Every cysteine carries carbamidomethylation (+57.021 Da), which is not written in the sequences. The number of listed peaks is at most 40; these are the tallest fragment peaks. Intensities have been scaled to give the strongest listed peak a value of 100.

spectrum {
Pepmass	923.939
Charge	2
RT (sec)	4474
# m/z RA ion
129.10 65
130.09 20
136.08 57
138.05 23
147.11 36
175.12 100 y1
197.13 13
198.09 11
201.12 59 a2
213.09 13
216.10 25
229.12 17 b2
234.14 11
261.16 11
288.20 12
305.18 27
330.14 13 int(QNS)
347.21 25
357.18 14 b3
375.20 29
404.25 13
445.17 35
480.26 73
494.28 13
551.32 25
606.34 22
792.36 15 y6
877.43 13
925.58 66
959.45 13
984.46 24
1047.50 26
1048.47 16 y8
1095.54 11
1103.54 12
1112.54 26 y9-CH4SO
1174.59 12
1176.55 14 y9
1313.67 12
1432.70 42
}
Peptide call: DLQNSIQQQNELM[Oxidation]NR, 90%
Modified residues: oxidation on M13
Matched intensity: 26%
Bonds covered: 6 of 14
Taxon: Schistosoma mansoni
Neutral mass: 1845.863 Da

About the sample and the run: Species sampled: Schistosoma mansoni. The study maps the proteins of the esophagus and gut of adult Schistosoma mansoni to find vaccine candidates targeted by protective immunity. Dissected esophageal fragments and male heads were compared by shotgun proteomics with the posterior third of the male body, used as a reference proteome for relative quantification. Sample details: material: male posterior third (back end); time: adult, 45 days after mouse infection; sex: male. Proteins were digested with trypsin.